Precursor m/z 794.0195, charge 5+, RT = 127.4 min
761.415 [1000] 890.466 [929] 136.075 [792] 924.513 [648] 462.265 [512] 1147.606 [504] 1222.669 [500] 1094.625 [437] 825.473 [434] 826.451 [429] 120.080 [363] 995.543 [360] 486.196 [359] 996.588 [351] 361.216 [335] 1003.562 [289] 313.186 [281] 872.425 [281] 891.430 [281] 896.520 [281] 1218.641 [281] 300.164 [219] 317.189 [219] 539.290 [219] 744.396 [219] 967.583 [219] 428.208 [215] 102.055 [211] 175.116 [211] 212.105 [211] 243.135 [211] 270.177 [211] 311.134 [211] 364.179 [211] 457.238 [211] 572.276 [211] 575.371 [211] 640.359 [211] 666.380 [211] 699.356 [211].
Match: ANLEQRLVAVQAQYQTQFFSLAQLAGSLEGELTSVR (very likely)
PTMs: none; Chemical formula: C175H281N49O56; Theoretical neutral mass: 3965.0647 Da; Error: -0.9 ppm; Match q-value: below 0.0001; Order not fixed by the main ion series: A1-E4, Q5-L7, A9-V10, A12-L24, G26-S27, G30-L32, S34-V35
Annotated peaks: 175.116 y1; 361.216 y3; 462.265 y4; 761.415 y7; 890.466 y8; 1003.562 y9; 1147.606 y11; 1218.641 y12; 428.208 b4; 825.473 b7; 924.513 b8; 1094.625 b10; 1222.669 b11; 744.396 y7-NH3; 243.135 int(LE); 313.186 int(LAQ); 102.055 immonium E; 120.080 immonium F; 136.075 immonium Y

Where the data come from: Derived from Cyprinus carpio. Digestion of the proteins employed trypsin. The instrument in this experiment was TripleTOF 5600.